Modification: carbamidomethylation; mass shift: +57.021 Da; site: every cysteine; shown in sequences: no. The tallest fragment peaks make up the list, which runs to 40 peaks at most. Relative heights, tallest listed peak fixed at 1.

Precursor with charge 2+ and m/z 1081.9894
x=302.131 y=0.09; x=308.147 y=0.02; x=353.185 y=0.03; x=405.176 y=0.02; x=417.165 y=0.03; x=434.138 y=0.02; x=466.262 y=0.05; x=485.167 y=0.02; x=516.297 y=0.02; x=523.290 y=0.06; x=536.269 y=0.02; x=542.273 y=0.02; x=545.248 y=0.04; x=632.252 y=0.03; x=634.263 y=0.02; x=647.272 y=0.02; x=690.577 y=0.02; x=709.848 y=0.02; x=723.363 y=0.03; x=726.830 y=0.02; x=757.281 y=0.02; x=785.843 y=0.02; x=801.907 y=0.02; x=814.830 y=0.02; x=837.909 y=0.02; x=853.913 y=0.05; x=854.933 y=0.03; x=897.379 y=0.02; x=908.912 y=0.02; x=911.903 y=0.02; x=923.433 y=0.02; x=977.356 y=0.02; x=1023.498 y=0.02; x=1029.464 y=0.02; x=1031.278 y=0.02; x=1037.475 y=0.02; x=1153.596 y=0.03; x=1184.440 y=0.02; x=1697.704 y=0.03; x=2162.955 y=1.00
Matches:
1. [-17.0265]-QQLLGAEEQMQDMQDKCK - 60%
2. another sequence or form - 40%
Neutral mass: 2161.964 Da
Ion assignments: 1697.704: y14; 353.185: b3 +[-17.0265]-QQL; 466.262: b4 +L; 523.290: b5 +G; 723.363: b7 +AE; 647.272: y10-H2O++; 897.379: y15-NH3++; 2162.955: parent

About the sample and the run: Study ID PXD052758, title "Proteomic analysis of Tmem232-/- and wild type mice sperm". Organism: Mus musculus. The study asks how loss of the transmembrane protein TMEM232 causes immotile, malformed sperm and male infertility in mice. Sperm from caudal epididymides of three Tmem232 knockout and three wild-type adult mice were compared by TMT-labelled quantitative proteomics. Experimental condition: material: sperm from caudal epididymis; time: 8 weeks old; multiplexed genotypes: Tmem232 knockout and wild type. Protein digestion was performed with trypsin. MS instrument: timsTOF Pro. The peak lists were processed by MaxQuant, which moves fragments of known charge to their 1+ m/z.